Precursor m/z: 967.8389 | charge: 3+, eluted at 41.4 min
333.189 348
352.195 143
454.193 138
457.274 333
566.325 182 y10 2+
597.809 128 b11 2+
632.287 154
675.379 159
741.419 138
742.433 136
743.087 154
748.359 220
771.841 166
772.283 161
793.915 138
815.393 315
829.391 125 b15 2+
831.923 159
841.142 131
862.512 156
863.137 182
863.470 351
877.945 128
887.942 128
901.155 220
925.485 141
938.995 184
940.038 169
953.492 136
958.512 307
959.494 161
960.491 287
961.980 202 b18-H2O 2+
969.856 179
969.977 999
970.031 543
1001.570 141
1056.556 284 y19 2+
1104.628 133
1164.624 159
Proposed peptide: EADFITLHVPAQDGYIIGEKELAIMK (about even)
Neutral mass: 2900.495 Da

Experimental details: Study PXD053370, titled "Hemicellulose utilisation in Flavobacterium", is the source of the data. The biological source of the sample is Flavobacterium sp. F52. Conditions of this sample: strain: DSM2064 (UW101); material: whole cells; medium: minimal A medium with xyloglucan. Protein cleavage by trypsin. Mass spectrometer: Orbitrap Fusion.